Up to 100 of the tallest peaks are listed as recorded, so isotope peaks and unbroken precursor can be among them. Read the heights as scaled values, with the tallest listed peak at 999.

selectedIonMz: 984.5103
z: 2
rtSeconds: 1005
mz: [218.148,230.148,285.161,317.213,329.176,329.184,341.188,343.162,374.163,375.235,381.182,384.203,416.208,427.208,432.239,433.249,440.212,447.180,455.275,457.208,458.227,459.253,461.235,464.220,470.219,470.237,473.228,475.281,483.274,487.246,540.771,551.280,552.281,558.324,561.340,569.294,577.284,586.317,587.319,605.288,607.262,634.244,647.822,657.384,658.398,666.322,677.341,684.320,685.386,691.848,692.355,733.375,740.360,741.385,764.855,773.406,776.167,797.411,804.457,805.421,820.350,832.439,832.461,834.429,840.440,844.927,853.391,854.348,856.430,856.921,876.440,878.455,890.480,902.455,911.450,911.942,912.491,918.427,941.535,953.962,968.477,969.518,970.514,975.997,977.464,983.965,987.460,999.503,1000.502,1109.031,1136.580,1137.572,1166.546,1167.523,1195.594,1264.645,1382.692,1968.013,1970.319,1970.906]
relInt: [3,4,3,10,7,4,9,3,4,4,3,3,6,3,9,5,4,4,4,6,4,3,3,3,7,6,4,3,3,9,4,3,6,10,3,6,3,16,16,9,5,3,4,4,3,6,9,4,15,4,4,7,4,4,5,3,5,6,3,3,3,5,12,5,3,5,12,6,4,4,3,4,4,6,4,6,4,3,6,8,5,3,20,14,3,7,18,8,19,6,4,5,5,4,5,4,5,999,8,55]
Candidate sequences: {"SGITQVVFHPEVNQDVAK": 0.60}
Assignments: 218.148 y2, 230.148 a3, 317.213 y3, 341.188 b4-H2O, 432.239 y4, 459.253 a5, 470.219 b5-NH3, 487.246 b5, 558.324 a6, 569.294 b6-NH3, 586.317 b6, 685.386 b7, 691.848 y12^2, 692.355 y12^2+i, 741.385 y13^2, 773.406 y7, 804.457 a8, 805.421 y14^2, 832.461 b8, 902.455 y8, 911.450 b17^2, 912.491 y16^2, 969.518 b9, 975.997 precursor-NH3^2, 999.503 y9, 1136.580 y10, 1195.594 b11, 1382.692 y12, 1968.013 precursor

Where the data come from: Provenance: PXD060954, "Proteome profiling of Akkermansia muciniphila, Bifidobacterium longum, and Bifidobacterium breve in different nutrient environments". In terms of species, the sample is from Akkermansia muciniphila ATCC BAA-835. Sample conditions: strain: ATCC BAA-835; treatment: monoculture; medium: BHI base medium; material: cell pellet; time: 24 h. The digest was prepared with trypsin. Measured on timsTOF Pro.